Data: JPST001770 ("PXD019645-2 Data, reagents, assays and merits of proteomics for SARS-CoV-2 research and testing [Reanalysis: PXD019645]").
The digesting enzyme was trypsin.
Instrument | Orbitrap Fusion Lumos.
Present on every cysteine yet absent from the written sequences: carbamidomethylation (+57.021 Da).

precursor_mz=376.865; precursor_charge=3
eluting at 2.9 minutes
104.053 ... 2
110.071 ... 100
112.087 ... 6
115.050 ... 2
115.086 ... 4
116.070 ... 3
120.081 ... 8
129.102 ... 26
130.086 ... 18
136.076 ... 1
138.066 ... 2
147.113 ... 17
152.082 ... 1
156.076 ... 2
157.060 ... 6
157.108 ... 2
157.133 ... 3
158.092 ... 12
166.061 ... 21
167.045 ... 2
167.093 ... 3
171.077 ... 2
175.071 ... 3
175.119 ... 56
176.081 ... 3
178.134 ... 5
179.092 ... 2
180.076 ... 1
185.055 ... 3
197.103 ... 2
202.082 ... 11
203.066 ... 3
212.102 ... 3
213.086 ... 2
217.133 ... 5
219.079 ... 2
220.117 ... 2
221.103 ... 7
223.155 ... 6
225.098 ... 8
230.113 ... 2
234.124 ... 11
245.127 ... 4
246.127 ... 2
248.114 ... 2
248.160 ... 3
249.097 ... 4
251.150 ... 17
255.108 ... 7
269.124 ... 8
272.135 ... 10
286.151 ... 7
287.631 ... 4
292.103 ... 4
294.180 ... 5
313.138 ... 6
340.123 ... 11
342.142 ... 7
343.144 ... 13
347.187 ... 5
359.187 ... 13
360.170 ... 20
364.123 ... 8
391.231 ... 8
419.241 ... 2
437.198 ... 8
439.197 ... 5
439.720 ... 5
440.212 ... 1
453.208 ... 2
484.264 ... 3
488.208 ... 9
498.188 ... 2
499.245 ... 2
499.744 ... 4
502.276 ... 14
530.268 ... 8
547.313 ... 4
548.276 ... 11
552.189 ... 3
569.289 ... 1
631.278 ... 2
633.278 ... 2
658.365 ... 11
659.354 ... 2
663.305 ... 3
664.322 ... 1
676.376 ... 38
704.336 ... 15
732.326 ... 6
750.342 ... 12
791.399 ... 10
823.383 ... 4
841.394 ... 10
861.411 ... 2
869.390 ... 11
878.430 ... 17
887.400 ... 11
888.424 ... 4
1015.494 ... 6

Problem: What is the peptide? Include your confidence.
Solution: IHSDERPFK
Match confidence: 99%

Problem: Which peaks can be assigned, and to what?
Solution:
ion	m/z
H immonium	110.071
R-17 immonium	112.087
F immonium	120.081
y1-18	129.102
y1-17	130.086
y1	147.113
a2	223.155
b2	251.150
y2	294.180
internal HSD	340.123
y3	391.231
y7(2+)	439.720
b4	453.208
internal SDER	488.208
y8-18(2+)	499.245
internal ERPF	530.268
y5-18	658.365
y5-17	659.354
y5	676.376
y6	791.399
y7-17	861.411
y7	878.430
y8	1015.494

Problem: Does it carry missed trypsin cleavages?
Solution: None were missed.

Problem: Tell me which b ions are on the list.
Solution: b2 and b4.

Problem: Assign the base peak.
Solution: m/z 110.071 is identified as H immonium, representing the immonium ion of histidine.